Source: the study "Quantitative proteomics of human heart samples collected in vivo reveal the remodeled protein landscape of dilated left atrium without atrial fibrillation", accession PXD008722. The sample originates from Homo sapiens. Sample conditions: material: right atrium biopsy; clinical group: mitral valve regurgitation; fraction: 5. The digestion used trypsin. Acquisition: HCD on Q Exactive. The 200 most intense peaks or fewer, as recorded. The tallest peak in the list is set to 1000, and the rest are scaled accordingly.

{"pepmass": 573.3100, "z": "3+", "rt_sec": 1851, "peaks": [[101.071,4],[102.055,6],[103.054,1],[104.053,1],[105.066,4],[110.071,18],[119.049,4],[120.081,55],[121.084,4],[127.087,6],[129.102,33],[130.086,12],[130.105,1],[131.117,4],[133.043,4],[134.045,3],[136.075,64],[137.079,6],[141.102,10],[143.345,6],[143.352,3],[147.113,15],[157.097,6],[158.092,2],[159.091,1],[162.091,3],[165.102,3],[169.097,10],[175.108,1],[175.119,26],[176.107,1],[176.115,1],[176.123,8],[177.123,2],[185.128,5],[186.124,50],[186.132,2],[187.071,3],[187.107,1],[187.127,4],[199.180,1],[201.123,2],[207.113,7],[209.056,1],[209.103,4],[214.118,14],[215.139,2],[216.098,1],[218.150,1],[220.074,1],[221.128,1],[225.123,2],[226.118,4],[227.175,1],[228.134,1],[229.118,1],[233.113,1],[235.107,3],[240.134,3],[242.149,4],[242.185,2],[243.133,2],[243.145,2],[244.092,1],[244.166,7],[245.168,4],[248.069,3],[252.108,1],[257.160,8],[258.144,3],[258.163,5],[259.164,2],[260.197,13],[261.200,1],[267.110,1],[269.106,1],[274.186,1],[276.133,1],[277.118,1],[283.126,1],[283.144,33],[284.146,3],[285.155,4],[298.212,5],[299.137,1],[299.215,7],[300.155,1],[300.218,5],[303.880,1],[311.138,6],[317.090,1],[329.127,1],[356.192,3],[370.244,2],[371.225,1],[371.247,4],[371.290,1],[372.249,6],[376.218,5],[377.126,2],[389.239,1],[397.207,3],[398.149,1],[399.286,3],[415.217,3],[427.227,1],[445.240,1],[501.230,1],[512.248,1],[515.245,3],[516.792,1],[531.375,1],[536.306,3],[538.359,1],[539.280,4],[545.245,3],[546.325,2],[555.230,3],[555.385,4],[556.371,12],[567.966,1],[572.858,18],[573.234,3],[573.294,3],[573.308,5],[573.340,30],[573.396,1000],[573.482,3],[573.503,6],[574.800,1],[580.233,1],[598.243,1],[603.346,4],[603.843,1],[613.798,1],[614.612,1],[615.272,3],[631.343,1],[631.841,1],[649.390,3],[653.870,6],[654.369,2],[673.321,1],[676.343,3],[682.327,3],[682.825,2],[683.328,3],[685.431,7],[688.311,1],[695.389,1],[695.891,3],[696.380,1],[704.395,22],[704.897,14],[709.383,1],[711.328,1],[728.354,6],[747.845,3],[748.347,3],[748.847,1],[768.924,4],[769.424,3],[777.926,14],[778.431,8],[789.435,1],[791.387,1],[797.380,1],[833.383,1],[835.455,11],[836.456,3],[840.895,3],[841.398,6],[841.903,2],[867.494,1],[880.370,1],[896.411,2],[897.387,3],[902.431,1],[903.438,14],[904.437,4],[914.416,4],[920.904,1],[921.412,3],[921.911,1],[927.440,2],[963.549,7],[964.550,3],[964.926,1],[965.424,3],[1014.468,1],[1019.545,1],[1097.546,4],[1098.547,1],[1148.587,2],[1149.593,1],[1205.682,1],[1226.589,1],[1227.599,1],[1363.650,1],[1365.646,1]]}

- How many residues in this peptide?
  Number of residues: 14.

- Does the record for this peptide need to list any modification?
  No modification to report.

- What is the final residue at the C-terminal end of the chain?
  K, that is, lysine.

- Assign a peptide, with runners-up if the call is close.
  YFTTNKKGEIFELK [almost certain]

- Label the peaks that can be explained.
  102.055 = imm E; 120.081 = imm F; 121.084 = imm F M+1; 129.102 = y(1)-H2O; 130.086 = y(1)-NH3; 130.105 = y(1)-H2O M+1; 136.075 = imm Y; 137.079 = imm Y M+1; 147.113 = y(1); 242.185 = y(2)-H2O; 260.197 = y(2); 261.200 = y(2) M+1; 283.144 = a(2); 284.146 = a(2) M+1; 300.155 = GEI internal; 311.138 = b(2); 371.225 = y(3)-H2O; 389.239 = y(3); 445.240 = TTNK internal; 536.306 = y(4); 546.325 = y(9)^2+; 573.308 = precursor^3+; 603.346 = y(10)^2+; 603.843 = y(10)^2+ M+1; 649.390 = y(5); 653.870 = y(11)^2+; 654.369 = y(11)^2+ M+1; 695.389 = y(12)-H2O^2+; 704.395 = y(12)^2+; 704.897 = y(12)^2+ M+1; 768.924 = y(13)-H2O^2+; 769.424 = y(13)-H2O^2+ M+1; 777.926 = y(13)^2+; 778.431 = y(13)^2+ M+1; 835.455 = y(7); 836.456 = y(7) M+1; 963.549 = y(8); 964.550 = y(8) M+1; 1205.682 = y(10)
Apparently also in the isolation window: NVADTNLEGVD, charge 2, m/z 573.77; its peaks: 134.045 = y(1); 214.118 = b(2); 233.113 = y(2); 285.155 = b(3); 501.230 = b(5); 615.272 = b(6); 728.354 = b(7); 914.416 = b(9)